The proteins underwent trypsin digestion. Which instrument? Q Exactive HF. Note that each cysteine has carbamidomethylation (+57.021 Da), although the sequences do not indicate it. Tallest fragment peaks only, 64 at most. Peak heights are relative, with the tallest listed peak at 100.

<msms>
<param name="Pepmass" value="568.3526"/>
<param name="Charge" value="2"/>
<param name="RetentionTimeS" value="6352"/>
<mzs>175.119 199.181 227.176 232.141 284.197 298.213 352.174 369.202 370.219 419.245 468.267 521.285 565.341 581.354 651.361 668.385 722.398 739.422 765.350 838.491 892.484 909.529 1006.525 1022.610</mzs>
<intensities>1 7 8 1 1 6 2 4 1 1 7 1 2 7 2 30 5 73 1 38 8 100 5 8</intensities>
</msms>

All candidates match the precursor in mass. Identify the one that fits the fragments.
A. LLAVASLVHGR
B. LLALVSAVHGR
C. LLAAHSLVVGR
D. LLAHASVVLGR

Answer: A, LLAVASLVHGR.

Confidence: secure, 99%
Assignments:
175.12 → y1
199.18 → a2
227.18 → b2
232.14 → y2
284.20 → int LAV
298.21 → b3
352.17 → y3-NH3
369.20 → y3
370.22 → y7(2+)
468.27 → y4
581.35 → y5
651.36 → y6-NH3
668.39 → y6
722.40 → y7-NH3
739.42 → y7
838.49 → y8
909.53 → y9
1022.61 → y10